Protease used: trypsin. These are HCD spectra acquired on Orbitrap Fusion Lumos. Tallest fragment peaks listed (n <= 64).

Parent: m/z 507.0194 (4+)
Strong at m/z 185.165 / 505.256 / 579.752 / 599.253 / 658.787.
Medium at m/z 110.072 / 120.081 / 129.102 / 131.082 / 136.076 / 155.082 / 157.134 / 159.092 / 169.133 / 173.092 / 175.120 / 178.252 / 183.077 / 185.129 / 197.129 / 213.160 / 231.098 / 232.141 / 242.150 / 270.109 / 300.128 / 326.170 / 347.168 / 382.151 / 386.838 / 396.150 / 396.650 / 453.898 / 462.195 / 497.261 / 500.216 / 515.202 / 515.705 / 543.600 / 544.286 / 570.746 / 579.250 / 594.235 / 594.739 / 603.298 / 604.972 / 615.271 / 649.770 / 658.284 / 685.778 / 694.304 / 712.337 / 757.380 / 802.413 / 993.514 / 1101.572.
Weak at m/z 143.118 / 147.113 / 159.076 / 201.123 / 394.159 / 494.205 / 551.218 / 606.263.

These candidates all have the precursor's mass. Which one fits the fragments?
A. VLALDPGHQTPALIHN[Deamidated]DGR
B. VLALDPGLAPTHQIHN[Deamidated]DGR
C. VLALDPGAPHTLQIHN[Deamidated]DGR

Result: A, VLALDPGHQTPALIHN[Deamidated]DGR. b and y ions matched: 15 for A, 13 for B and 13 for C.

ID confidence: confident
Marked peaks: {"175.120": "y1+", "232.141": "y2+", "347.168": "y3+", "462.195": "y4+", "599.253": "y5+", "300.128": "y5++", "712.337": "y6+", "993.514": "y9+", "497.261": "y9++", "453.898": "y12+++", "757.380": "y14++", "505.256": "y14+++", "543.600": "y15+++", "604.972": "y17+++", "213.160": "b2+", "603.298": "y11-NH3++", "185.165": "a2+", "270.109": "internal-DPG", "326.170": "internal-LDP", "110.072": "imm H"}